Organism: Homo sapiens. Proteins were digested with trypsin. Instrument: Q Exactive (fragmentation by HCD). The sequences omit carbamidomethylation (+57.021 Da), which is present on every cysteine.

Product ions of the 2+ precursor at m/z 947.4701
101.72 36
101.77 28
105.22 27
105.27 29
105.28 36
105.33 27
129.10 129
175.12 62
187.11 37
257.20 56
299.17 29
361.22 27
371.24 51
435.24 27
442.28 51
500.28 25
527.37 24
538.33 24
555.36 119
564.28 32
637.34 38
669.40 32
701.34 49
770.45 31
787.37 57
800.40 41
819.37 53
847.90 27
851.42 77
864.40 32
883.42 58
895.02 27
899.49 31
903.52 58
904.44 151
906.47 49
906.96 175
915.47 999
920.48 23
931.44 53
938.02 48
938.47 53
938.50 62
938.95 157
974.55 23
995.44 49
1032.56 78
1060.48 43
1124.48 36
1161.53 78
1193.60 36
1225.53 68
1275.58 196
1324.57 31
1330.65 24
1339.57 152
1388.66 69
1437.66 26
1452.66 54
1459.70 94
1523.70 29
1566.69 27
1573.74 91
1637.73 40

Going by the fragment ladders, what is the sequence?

Neutral precursor mass: 1892.926 Da, from m/z 947.4701 at charge 2+.

For the y series, read from the C-terminus and start from water plus a proton (19.018):
y1 175.12: +156.10 = R
y3 435.24: +260.12 = a mass that would fit L/I + M(+15.99), or P + Y
y4 564.28: +129.04 = E
y5 701.34: +137.06 = H
y6 864.40: +163.06 = Y
y7 995.44: +131.04 = M
y8 1124.48: +129.04 = E
y9 1225.53: +101.05 = T
y10 1339.57: +114.04 = N
y11 1452.66: +113.09 = L/I
y12 1523.70: +71.04 = A
y13 1637.73: +114.03 = N
Delta (MH+ - last y): 256.20 = a gap consistent with K + K

b fragments, read from the N-terminus, starting with one proton (1.007):
b2 257.20: +256.19 = a gap consistent with K + K
b3 371.24: +114.04 = N
b4 442.28: +71.04 = A
b5 555.36: +113.08 = L/I
b6 669.40: +114.04 = N
b7 770.45: +101.05 = T
b8 899.49: +129.04 = E
b10 1193.60: +294.11 = a mass that would fit F + M(+15.99), or M + Y
b11 1330.65: +137.05 = H
b12 1459.70: +129.05 = E
What is left from the last b ion to MH+ less water: 416.22 = residues not identified by this step

From these steps alone: [256.19]NALNTEMYHE[260.12]R. L = Leu or Ile.

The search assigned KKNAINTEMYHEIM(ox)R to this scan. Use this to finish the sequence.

Gap 256.19 -> KK (256.190)
Gap 260.12 -> IM(ox) (260.119)
The peptide's calculated mass is 1892.924 Da.

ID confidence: 99%
Peak annotations: 175.12 y1; 435.24 y3; 564.28 y4; 701.34 y5; 864.40 y6; 995.44 y7; 1124.48 y8; 1225.53 y9; 1339.57 y10; 1452.66 y11; 1523.70 y12; 1637.73 y13; 819.37 y13(2+); 883.42 y14(2+); 257.20 b2; 371.24 b3; 442.28 b4; 555.36 b5; 669.40 b6; 770.45 b7; 899.49 b8; 1193.60 b10; 1330.65 b11; 1459.70 b12; 500.28 y4-CH4SO; 637.34 y5-CH4SO; 800.40 y6-CH4SO; 931.44 y7-CH4SO; 1060.48 y8-CH4SO; 1161.53 y9-CH4SO; 1275.58 y10-CH4SO; 1388.66 y11-CH4SO; 1573.74 y13-CH4SO; 787.37 y13-CH4SO(2+); 851.42 y14-CH4SO(2+); 538.33 b5-NH3; 527.37 a5; 915.47 precursor-CH4SO(2+); 938.47 precursor-H2O(2+); 938.95 precursor-NH3(2+); 299.17 internal NAI